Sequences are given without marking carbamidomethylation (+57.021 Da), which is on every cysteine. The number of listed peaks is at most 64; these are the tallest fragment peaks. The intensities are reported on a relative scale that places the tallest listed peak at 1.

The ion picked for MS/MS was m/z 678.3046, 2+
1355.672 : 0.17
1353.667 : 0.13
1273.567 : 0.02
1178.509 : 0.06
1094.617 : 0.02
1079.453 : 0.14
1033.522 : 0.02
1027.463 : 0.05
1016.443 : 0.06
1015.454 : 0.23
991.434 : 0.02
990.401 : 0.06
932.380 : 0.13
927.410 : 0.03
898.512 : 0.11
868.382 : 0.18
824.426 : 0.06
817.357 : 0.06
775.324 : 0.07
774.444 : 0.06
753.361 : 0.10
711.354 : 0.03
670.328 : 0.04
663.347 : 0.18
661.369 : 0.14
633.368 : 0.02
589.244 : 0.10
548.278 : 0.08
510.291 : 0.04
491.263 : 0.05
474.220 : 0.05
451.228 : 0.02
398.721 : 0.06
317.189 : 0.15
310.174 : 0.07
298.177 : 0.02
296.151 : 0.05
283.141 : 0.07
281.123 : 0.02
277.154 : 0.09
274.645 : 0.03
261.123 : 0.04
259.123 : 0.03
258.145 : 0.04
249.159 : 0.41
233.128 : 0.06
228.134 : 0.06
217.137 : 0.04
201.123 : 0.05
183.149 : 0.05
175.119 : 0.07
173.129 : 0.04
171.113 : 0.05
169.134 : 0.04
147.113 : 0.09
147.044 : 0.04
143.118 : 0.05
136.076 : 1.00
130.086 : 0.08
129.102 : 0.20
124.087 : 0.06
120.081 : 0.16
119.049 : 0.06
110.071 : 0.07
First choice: LYFDM[+15.9949]CSLYK - confident
Formula: C62H90N12O18S2; Precursor mass error: +0.7 ppm; Explained intensity: 51%; Cleavages seen: 7 of 9; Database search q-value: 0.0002; From protein: Glutathione S-transferase D1 isoform X1 (409490, A0A7M7GUY7); Location: 122-131; Order not shown by the fragments: L1-Y2, S7-L8
Labelled peaks:
y(1): 147.113
y(2): 310.174
y(4): 510.291
y(5): 670.328
y(6): 817.357
y(7): 932.380
y(8): 1079.453
b(2): 277.154
y(1)-H2O: 129.102
y(1)-NH3: 130.086
y(6)-CH4SO: 753.361
y(7)-CH4SO: 868.382
y(8)-CH4SO: 1015.454
a(2): 249.159
F immonium: 120.081
Y immonium: 136.076

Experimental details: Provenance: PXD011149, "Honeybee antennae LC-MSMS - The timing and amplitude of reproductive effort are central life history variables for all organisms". The biological source of the sample is Apis mellifera. Digestion: trypsin. The instrument was Q Exactive.